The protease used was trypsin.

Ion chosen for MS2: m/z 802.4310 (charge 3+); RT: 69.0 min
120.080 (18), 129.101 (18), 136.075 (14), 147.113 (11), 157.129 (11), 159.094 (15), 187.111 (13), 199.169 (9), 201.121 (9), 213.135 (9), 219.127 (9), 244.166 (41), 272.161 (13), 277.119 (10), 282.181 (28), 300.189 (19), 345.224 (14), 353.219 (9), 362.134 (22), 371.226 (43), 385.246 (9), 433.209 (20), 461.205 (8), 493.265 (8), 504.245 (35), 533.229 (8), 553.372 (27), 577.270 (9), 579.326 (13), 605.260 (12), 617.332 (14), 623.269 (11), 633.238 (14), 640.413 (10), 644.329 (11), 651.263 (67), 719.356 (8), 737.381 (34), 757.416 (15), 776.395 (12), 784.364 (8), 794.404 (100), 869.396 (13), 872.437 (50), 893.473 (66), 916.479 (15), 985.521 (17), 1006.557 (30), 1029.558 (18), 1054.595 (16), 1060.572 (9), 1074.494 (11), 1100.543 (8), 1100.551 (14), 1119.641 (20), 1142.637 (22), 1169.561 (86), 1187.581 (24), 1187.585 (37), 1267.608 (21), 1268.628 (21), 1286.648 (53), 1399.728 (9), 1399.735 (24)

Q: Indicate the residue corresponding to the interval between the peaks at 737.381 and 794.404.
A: For a gap of 57.023, the match is glycine (G), with residue mass 57.021.

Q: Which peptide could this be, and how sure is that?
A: KADLDTLDIDSVLLVGGTSFTPK
Conf.: 99%

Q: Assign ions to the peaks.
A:
ion	m/z
y8	794.40
b11-H2O	1169.56
y9	893.47
b12	1286.65
b8	872.44
y2	244.17
y7	737.38
y10	1006.56
b11	1187.58
b12-H2O	1268.63
internal SFTP	433.21
y11	1119.64
immonium F	120.08
y1-H2O	129.10
b9	985.52
b7	757.42
b10	1100.55
y8-H2O	776.40
y1	147.11
b6	644.33
b13	1399.73
b9^2	493.27

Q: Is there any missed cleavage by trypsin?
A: Missed cleavages: 1; C-terminal to K1.

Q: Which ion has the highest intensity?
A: m/z 794.404 represents y8, namely the last 8 residues (GGTSFTPK), charge 1+.

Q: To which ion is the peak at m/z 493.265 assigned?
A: m/z 493.265 is labelled b9^2, which refers to the first 9 residues (KADLDTLDI), charge 2+.

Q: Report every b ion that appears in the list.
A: b6, b7, b8, b9, b10, b11, b12 and b13.